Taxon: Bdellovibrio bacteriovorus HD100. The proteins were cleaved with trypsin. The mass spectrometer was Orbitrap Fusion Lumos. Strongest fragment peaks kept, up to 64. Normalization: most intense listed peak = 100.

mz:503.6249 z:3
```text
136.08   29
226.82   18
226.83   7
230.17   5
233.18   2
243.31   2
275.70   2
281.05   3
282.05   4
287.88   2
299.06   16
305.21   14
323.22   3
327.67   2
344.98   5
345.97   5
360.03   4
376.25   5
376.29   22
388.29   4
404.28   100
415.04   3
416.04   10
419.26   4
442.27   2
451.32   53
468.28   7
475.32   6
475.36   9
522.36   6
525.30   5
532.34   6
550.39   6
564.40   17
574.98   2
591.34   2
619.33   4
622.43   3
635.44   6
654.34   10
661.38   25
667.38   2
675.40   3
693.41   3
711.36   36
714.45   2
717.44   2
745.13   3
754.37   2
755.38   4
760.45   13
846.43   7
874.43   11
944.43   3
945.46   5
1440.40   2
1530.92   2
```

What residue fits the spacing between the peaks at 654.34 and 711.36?
The residue mass of glycine (G) is 57.02, which matches the gap of 57.02.

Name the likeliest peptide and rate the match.
1. [+304.2071]-YGEGYALK[+304.2071] (secure)

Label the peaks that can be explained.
{"451.32": "y1", "711.36": "b4", "136.08": "immonium Y", "564.40": "y2", "305.21": "tag ion", "874.43": "b5", "654.34": "b3", "846.43": "a5", "468.28": "b1", "635.44": "y3", "945.46": "b6", "525.30": "b2"}

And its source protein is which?
Peptidase C1A papain C-terminal domain-containing protein (Bd0084, Q6MRJ5), residues 31 to 38.

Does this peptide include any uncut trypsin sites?
No site was missed.